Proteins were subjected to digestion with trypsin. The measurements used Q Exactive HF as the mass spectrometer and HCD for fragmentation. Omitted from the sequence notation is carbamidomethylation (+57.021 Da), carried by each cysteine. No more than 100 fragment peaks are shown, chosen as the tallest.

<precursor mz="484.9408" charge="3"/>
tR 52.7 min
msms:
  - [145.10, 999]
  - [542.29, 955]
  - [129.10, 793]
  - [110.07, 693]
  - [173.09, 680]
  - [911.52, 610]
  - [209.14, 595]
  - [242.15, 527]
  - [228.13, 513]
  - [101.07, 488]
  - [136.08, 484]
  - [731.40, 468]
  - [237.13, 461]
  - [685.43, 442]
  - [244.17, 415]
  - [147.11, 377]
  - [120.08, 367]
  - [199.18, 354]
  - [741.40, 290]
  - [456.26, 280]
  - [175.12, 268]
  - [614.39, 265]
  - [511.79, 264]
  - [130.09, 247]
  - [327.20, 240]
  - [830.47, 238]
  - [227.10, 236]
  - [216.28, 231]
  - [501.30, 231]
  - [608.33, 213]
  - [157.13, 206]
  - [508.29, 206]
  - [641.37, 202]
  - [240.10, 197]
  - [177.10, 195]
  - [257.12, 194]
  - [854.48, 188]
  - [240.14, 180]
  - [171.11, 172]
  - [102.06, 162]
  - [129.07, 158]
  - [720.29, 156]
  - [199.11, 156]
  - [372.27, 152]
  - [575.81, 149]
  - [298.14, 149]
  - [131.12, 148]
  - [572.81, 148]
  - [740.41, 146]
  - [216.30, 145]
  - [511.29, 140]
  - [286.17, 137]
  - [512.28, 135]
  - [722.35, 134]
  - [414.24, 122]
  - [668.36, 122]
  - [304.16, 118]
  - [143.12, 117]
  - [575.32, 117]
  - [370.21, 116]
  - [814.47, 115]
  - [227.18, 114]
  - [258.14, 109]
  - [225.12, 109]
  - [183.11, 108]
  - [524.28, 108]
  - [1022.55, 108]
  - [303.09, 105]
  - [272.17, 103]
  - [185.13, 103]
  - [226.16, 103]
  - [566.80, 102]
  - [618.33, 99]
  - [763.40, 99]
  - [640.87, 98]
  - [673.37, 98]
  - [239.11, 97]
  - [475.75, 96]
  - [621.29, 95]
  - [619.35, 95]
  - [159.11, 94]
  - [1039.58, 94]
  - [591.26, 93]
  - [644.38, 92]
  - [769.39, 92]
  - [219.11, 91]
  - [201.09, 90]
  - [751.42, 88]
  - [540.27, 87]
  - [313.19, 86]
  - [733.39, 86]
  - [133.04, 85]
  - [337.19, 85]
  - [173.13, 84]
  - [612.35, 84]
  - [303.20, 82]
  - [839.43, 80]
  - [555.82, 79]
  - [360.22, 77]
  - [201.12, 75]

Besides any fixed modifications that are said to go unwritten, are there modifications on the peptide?
Nope.

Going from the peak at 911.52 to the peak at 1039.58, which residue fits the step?
gap=128.06; residue=glutamine (Q); residue mass=128.06

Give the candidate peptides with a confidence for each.
1) TALQQPEAIEKPK: very strong

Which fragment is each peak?
147.11 -> y1, 244.17 -> y2, 501.30 -> y4, 614.39 -> y5, 685.43 -> y6, 814.47 -> y7, 911.52 -> y8, 456.26 -> y8^2, 1039.58 -> y9, 640.87 -> y11^2, 173.09 -> b2, 286.17 -> b3, 414.24 -> b4, 542.29 -> b5, 839.43 -> b8, 129.10 -> y1-H2O, 130.09 -> y1-NH3, 226.16 -> y2-H2O, 242.15 -> y4-H2O^2, 1022.55 -> y9-NH3, 511.29 -> y9-H2O^2, 511.79 -> y9-NH3^2, 575.32 -> y10-H2O^2, 575.81 -> y10-NH3^2, 524.28 -> b5-H2O, 145.10 -> a2, 298.14 -> int. PEA, 313.19 -> int. ALQ, 370.21 -> int. LQQ, 540.27 -> int. PEAIE, 668.36 -> int. PEAIEK, 101.07 -> imm(Q), 102.06 -> imm(E)

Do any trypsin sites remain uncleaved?
Zero missed sites.

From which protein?
Dual specificity calcium/calmodulin-dependent 3',5'-cyclic nucleotide phosphodiesterase 1C (PDE1C, Q14123), residues 354 to 366.

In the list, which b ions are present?
b2, b3, b4, b5 and b8.